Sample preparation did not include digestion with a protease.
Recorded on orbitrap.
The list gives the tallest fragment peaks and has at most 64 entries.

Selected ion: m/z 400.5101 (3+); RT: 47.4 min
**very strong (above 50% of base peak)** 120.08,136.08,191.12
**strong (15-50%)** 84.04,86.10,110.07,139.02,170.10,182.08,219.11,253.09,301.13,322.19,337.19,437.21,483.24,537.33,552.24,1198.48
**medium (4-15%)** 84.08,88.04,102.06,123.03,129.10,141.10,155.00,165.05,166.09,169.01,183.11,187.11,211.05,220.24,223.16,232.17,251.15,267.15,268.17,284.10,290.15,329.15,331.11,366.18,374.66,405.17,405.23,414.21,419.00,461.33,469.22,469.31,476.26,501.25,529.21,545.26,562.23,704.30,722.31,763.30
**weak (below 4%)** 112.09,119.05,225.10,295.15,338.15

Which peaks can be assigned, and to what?
120.08 [imm. F], 136.08 [imm. Y], 301.13 [b2], 86.10 [imm. L/I], 552.24 [y4], 437.21 [y3], 110.07 [imm. H], 219.11 [y3^2], 322.19 [y2], 483.24 [b4-18], 223.16 [internal-HI-28], 414.21 [b3], 251.15 [internal-HI], 722.31 [y6-64], 88.04 [imm. D], 501.25 [b4], 166.09 [y1], 763.30 [b6], 112.09 [imm. R-17]

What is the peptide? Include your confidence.
YHISM[+15.9949]DDRF
Estimated confidence: 99%
Next best: none found

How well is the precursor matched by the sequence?
The deviation from the calculated m/z of 400.5098 is +0.6 ppm.

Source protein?
Kinesin-associated protein 3 (KIFAP3, Q92845), residues 408 to 416.

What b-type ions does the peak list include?
b2, b3, b4 and b6.

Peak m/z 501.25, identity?
m/z 501.25 is labelled b4, which refers to the first 4 residues (YHIS), charge 1+.